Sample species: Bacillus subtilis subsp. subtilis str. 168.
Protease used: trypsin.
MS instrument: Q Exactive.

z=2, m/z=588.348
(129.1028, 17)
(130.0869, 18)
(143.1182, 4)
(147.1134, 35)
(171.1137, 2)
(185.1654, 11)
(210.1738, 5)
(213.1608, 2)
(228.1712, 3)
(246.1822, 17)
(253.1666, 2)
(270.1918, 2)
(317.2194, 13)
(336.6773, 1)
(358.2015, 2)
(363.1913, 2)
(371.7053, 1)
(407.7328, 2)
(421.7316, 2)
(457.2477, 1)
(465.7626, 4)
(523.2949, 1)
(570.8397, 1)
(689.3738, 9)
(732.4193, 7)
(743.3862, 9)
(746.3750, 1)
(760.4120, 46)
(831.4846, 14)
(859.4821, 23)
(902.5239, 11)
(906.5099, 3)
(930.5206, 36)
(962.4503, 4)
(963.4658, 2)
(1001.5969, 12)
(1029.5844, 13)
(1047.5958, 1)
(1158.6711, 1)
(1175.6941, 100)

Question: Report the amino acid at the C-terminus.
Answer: K, that is, lysine.

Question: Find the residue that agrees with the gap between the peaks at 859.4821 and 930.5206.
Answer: For a gap of 71.0385, the match is alanine (A), with residue mass 71.0371.

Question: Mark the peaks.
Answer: 1175.6941 is prec; 760.4120 is b(7); 930.5206 is b(9); 147.1134 is y(1); 859.4821 is b(8); 130.0869 is y(1)-17; 129.1028 is y(1)-18; 246.1822 is y(2); 831.4846 is a(8); 317.2194 is y(3); 1029.5844 is b(10); 1001.5969 is a(10); 902.5239 is a(9); 689.3738 is b(6); 743.3862 is b(7)-17; 732.4193 is a(7); 465.7626 is b(9)^2; 143.1182 is internal-AV-28; 228.1712 is y(2)-18; 906.5099 is y(9); 171.1137 is internal-AV; 253.1666 is b(2)-17; 421.7316 is b(8)-17^2; 270.1918 is b(2); 336.6773 is b(6)-17^2; 371.7053 is b(7)-18^2; 523.2949 is y(10)-17^2; 457.2477 is b(9)-17^2

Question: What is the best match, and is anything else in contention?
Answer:
- LRGTFNAVAVK (high, 99%)

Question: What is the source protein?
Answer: Chaperonin GroEL (groEL, P28598), residues 265 to 275.

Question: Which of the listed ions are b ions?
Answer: b2, b6, b7, b8, b9 and b10.

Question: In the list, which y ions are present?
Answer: y1, y2, y3 and y9.